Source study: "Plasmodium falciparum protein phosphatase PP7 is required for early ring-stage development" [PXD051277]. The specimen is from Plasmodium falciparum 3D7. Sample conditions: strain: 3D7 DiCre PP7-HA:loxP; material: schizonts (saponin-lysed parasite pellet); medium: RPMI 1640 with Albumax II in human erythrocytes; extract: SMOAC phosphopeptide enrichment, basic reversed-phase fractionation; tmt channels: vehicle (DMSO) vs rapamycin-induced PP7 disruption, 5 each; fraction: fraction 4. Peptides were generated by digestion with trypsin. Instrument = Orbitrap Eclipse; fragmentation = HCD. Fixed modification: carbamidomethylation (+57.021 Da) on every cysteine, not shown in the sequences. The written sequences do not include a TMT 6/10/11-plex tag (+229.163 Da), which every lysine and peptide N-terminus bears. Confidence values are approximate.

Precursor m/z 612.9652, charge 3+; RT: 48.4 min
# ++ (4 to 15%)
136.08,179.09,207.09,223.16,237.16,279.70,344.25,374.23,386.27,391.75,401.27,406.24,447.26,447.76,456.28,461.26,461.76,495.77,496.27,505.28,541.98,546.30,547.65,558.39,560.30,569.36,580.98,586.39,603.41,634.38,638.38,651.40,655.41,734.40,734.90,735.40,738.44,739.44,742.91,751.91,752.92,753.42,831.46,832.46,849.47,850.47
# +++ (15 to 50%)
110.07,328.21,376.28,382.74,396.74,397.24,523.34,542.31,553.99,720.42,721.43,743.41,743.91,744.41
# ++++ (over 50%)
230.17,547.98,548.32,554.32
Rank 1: RSLS[Phospho]HES[Phospho]QFK
Confidence: 99%
Modifications: phosphorylation on S4 and phosphorylation on S7; Molecular formula: C68[13C]8H125N19[15N]2O27P2; Calculated monoisotopic mass: 1835.8738 Da; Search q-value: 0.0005; Protein: Basal complex transmembrane protein 2 (PF3D7_0704100, C0H4K4); Taxon: Plasmodium falciparum; Precursor neutral mass: 1835.874 Da; Order taken from the database: S4-S7
Peak annotations: imm(H) = 110.07 | tag ion = 230.17 | b(2)++ = 237.16 | b(4)-H3PO4++ = 328.21 | y(1) = 376.28 | b(1) = 386.27 | b(5)-H3PO4++ = 396.74 | b(5)-H3PO4++ isotope = 397.24 | b(2)-NH3 = 456.28 | b(6)-H3PO4++ = 461.26 | y(2) = 523.34 | a(3) = 558.39 | b(3)-NH3 = 569.36 | b(3) = 586.39 | y(3)-NH3 = 634.38 | y(3) = 651.40 | b(4)-H3PO4 = 655.41 | y(4)-H3PO4 = 720.42 | y(5)-H3PO4 = 849.47